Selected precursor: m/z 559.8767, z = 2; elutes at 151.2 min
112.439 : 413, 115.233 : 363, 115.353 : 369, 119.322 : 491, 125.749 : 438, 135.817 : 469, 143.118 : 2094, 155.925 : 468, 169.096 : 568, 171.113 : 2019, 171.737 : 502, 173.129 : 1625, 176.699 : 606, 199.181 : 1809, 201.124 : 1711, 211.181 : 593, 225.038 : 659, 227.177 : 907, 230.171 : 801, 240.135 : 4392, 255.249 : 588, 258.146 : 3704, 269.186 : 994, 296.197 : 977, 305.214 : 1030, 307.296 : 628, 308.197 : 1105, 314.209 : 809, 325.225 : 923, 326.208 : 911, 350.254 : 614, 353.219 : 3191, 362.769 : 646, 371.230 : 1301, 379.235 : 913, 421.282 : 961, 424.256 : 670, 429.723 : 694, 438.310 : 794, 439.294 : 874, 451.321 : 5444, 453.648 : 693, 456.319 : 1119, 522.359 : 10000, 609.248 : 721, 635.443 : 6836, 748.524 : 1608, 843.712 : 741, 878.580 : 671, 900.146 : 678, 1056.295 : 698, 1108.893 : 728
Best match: GLSLLLAK[TMTpro], 99%
Modified residues: a TMTpro tag on K8
Molecular formula: C46[13C]7H96N10[15N]2O13
Error: -0.6 ppm
Explained intensity: 67%
Bond coverage: 6 of 7
Protein: MAP7 domain-containing protein 2 (Map7d2, A2AG50)
Peak labels:
- y1, 451.321
- y2, 522.359
- y3, 635.443
- y4, 748.524
- b2, 171.113
- b3, 258.146
- b4, 371.230
- b3-H2O, 240.135
- b4-H2O, 353.219
- a2, 143.118
- int(LS-CO), 173.129
- int(LL-CO), 199.181
- int(LS), 201.124
- int(LL), 227.177
- int(LSL-H2O), 296.197
- int(LSL), 314.209
- tag ion, 305.214

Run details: The analysed material came from Mus musculus. Experimental condition: strain: Ts65Dn x B6C3F1 offspring; material: cerebral cortex synaptic fraction; extract: Triton-insoluble synaptic fraction. Digested with trypsin. The experiment used Orbitrap Fusion as its mass spectrometer.